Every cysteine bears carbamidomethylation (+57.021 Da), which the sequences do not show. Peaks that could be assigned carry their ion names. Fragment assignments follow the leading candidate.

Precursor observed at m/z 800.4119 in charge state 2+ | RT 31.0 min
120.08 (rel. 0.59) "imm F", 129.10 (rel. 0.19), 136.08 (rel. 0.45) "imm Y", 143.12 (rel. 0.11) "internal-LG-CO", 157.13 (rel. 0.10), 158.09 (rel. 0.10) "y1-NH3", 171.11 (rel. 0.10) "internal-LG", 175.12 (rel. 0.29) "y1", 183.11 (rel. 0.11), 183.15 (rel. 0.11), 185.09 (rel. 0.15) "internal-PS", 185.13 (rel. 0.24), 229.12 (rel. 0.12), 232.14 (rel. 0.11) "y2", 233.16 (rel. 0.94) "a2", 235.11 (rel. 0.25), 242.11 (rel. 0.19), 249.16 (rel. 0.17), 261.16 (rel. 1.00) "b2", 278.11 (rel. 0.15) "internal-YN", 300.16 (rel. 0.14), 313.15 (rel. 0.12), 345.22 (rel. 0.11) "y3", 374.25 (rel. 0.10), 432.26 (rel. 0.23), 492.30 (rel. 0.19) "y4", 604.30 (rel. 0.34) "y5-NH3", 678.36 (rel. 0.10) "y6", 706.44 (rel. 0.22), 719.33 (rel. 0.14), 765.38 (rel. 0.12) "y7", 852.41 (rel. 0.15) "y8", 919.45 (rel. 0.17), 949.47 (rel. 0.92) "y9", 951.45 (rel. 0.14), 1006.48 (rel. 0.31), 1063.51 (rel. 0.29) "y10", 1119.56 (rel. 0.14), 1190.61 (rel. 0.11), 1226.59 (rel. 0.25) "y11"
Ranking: {"LFIYNPSSGEFLGR": "almost certain"}
PTMs: none
Precursor mass error: -0.0 ppm
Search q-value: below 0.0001
Protein match: Sodium/potassium-transporting ATPase subunit beta-3 (Atp1b3, P97370)
Position in protein: 18-31
Protein's organism: Mus musculus
Neutral mass: 1598.809 Da

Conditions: Material from Mus musculus was analysed. The study asks how diabetes changes the retinal proteome and O-glycoproteome in mice. Retinas from streptozotocin-induced diabetic and vehicle-treated control mice were taken 12 weeks after injection and analysed by global GeLC-MS/MS proteomics, with a separate O-glycan enriched workflow. Sample details: strain: C57BL/6J; material: retina; extract: global proteome (no glycan enrichment). The protease used was trypsin. Mass spectrometer: LTQ Orbitrap Velos. Fragmentation method: HCD.